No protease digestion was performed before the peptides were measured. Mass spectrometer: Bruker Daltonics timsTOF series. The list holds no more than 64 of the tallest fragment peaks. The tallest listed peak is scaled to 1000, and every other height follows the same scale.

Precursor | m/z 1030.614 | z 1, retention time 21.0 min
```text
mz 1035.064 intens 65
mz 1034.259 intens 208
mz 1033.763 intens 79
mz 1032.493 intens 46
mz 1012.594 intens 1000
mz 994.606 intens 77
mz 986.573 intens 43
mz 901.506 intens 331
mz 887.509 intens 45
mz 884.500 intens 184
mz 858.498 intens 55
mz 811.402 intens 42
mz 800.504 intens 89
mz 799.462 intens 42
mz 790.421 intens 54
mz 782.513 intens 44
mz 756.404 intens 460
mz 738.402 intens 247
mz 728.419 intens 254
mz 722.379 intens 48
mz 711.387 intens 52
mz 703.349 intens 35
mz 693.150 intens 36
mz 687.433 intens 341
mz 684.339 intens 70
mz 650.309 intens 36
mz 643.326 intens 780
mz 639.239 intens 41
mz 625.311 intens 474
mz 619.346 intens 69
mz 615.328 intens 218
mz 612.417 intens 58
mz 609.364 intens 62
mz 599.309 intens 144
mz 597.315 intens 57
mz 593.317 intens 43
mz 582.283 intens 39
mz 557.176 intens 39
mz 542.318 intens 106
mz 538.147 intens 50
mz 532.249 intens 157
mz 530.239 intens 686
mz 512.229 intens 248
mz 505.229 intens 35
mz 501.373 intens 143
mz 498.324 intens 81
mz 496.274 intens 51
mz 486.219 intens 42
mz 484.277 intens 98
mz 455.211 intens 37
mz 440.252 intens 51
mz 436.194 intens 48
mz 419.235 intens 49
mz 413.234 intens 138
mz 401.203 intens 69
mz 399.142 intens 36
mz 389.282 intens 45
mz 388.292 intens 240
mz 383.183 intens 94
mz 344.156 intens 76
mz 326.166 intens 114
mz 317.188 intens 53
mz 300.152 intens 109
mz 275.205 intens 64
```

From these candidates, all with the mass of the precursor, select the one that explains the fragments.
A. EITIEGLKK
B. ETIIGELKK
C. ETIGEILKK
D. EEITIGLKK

Option C. Matches (b and y ions) = 6 for A, 7 for B, 10 for C and 5 for D.

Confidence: 99%
Fragment ions: y2 = 275.21; internal IGE = 300.15; b4-H2O = 383.18; y3 = 388.29; b4 = 401.20; internal IGEI = 413.23; y4 = 501.37; b5-H2O = 512.23; b5 = 530.24; a6 = 615.33; b6-H2O = 625.31; b6 = 643.33; y6 = 687.43; a7 = 728.42; b7-H2O = 738.40; b7 = 756.40; y7-H2O = 782.51; y7 = 800.50; b8 = 884.50; p-H2O = 1012.59